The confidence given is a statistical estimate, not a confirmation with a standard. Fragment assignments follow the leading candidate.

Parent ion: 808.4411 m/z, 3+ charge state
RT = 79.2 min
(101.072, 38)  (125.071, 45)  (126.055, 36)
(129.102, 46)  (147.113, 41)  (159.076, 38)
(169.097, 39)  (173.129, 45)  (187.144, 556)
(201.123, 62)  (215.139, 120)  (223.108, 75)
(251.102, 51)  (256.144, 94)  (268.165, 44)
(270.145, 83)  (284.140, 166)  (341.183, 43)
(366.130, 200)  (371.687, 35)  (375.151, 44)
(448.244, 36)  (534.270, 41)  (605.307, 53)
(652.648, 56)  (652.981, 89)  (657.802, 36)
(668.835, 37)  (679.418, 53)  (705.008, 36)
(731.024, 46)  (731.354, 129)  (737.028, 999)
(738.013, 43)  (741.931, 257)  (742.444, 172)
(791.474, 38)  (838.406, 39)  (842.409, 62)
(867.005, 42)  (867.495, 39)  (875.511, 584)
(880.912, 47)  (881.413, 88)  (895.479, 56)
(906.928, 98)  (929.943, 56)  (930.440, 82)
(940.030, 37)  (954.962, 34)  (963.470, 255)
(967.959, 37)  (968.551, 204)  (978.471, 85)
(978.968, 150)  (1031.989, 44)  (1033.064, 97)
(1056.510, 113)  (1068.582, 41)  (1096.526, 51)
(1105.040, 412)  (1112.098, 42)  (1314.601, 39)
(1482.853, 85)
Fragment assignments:
mz,ion
875.51,y16 2+
741.93,y13 2+
968.55,y18 2+
1033.06,y19 2+
1482.85,y13
270.15,b3-H2O
201.12,b2
679.42,y6
129.10,y1-H2O
173.13,a2
268.17,internal-PAV
375.15,internal-SSAE
341.18,b4-H2O
867.01,y16-NH3 2+
1112.10,y21 2+
147.11,y1
1068.58,y20 2+
101.07,imm. Q
940.03,y17 2+
Ranked matches:
  LSSAEGEPAVPVLSNHRPPQPLK | 90%
Modifications: none
Elemental formula: C107H175N31O33
Calculated mass: 2422.2969 Da
Mass error: +1.9 ppm
Intensity explained: 27%
Bond coverage: 9 of 22
Protein match: Carbonic anhydrase 1 (Ca1, P13634)
Protein's organism: Mus musculus
Termini: one end was not made by the enzyme
Order taken from the database: L1-S2, P8-V10, P11-R17, P18-L22

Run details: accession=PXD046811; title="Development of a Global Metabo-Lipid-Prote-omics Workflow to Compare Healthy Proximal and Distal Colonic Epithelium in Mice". Taxonomy: Mus musculus. Recorded for this sample: genotype: wild type; health: healthy. Digestion protease: trypsin. Instrument and fragmentation method: Q Exactive HF-X, HCD.